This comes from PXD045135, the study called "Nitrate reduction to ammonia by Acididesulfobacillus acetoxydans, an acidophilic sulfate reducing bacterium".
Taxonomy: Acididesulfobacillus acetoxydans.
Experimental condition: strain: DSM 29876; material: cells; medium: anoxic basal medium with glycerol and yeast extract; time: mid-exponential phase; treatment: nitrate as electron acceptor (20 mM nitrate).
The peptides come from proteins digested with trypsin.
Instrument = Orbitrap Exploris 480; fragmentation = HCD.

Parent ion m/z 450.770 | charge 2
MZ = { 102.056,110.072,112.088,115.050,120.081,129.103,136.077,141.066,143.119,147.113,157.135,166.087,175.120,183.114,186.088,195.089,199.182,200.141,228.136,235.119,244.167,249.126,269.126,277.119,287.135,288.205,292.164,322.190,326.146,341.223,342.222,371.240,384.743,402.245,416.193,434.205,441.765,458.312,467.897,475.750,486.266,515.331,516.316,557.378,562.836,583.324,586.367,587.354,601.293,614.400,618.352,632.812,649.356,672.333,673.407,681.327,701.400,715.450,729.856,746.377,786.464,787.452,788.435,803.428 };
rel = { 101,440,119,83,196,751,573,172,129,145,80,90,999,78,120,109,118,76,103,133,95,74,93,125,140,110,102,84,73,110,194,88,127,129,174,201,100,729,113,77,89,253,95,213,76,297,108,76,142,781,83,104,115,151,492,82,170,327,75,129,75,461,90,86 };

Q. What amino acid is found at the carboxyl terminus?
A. Residue: arginine (R).

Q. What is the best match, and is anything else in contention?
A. {"GGATGVGILR": "99%"}

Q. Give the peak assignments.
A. immonium R-NH3 112.088; b2 115.050; y1 175.120; b3 186.088; b4-H2O 269.126; b4 287.135; y2 288.205; b5-H2O 326.146; y8-H2O^2 384.743; precursor-H2O^2 441.765; y4 458.312; y5 557.378; y6 614.400; y7 715.450

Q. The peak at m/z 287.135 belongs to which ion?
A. The signal at m/z 287.135 is annotated b4: the first 4 residues (GGAT), charge 1+.

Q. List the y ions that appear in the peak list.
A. y1, y2, y4, y5, y6 and y7.